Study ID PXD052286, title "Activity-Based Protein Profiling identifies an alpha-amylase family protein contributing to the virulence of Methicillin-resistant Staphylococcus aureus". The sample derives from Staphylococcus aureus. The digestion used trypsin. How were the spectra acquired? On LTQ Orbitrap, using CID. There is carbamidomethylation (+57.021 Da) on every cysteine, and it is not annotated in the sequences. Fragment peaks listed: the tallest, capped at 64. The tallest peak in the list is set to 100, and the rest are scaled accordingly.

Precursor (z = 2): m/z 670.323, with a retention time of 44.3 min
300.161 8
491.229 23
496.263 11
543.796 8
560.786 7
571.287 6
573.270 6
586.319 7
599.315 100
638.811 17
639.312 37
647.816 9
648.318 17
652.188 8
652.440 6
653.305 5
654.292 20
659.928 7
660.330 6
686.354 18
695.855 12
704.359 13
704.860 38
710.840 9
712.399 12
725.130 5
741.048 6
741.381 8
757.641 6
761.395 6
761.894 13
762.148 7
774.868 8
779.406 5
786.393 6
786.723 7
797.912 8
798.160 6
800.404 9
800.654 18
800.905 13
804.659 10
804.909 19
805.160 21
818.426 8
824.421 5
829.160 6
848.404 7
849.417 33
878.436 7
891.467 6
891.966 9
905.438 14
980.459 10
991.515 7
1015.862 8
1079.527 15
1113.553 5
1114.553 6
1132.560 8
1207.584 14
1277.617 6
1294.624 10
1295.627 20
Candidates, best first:
1. VVGDMALYMVQN | near certain, 99%
Calculated mass: 1338.6312 Da | Matched intensity: 17% | Bond coverage: 6 of 11 | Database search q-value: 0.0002 | Protein match: Pyruvate carboxylase (pycA, A0A0H3JRU9) | Position in protein: 881-892 | Observed mass: 1338.631 Da | Peptide ends: one end was not made by the enzyme | Residues whose order the peaks leave open: V1-A6
Annotation:
m/z 491.23: y4+
m/z 573.27: b6+
m/z 654.29: y5+
m/z 686.35: b7+
m/z 849.42: b8+
m/z 980.46: b9+
m/z 1079.53: b10+
m/z 1207.58: b11+